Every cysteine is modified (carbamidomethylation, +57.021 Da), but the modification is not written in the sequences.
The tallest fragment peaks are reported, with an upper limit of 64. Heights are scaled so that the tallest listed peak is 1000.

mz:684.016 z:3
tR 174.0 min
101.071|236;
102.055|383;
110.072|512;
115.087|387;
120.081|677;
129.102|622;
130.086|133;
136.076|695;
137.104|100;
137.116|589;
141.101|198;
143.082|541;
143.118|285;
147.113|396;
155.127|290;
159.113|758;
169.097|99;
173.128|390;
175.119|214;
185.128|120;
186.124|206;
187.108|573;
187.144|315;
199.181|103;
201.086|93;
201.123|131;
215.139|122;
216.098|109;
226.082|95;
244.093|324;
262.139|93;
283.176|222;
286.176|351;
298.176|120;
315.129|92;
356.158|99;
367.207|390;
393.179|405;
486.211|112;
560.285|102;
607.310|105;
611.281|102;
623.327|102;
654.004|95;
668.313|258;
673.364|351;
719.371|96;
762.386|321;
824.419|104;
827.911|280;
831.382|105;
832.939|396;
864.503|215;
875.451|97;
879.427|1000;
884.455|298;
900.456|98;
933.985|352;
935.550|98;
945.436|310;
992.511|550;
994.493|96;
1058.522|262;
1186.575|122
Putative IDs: {"AAENPGKYNILGTNTIMDK": "high"}
PTMs: none; Intensity explained: 41%; Organism: Homo sapiens; Residues the ladder does not order: E3-N4, P5-N9, G12-N14, T15-I16
Ion assignments: 879.427 y8, 136.076 Y immonium, 129.102 y1-18, 992.511 y9, 143.082 b2, 393.179 y3, 832.939 y15(2+), 147.113 y1, 115.087 a2, 102.055 E immonium, 673.364 int(PGKYNI), 945.436 b9, 1058.522 b10, 283.176 int(PGK), 130.086 y1-17, 607.310 y5, 824.419 y15-17(2+), 560.285 int(PGKYN), 262.139 y2, 315.129 int(AEN)

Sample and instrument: The sample material stems from Homo sapiens. The sample: material: formalin-fixed paraffin-embedded tumor tissue; clinical group: diffuse large B-cell lymphoma; mixed: patient tumor and super-SILAC cell line standard; extract: tryptic peptides, strong anion exchange fractionation. The spectra were recorded with HCD fragmentation.